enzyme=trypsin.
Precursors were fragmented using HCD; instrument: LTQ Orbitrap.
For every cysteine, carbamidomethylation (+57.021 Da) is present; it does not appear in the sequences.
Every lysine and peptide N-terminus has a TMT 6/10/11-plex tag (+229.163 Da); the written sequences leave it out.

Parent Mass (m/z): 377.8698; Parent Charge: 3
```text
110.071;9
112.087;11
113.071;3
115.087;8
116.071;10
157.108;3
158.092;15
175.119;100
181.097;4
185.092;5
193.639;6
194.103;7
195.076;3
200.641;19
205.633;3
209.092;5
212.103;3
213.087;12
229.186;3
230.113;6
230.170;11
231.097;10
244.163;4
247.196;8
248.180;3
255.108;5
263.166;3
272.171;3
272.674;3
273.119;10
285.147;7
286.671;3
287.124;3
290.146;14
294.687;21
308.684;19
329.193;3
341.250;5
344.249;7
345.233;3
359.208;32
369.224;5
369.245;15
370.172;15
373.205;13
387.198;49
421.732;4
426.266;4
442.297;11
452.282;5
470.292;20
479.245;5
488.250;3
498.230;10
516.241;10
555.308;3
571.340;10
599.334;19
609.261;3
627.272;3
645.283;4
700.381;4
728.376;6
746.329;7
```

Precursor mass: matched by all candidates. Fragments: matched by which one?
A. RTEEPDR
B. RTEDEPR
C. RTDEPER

A fits best.

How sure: near certain
Annotated peaks:
R-NH3 immonium	112.09
y1-H2O	157.11
y1-NH3	158.09
y1	175.12
internal PD-CO	185.09
b1(2+)	193.64
y3(2+)	194.10
internal PD	213.09
cleaved tag	230.17
internal TE	231.10
b2(2+)	244.16
y2-NH3	273.12
y2	290.15
b3(2+)	308.68
y3-NH3	370.17
b4(2+)	373.21
y3	387.20
b5(2+)	421.73
b2-NH3	470.29
b6(2+)	479.25
y4-H2O	498.23
y4	516.24
b3-NH3	599.33
y5-H2O	627.27
y5	645.28
b4-NH3	728.38
y6	746.33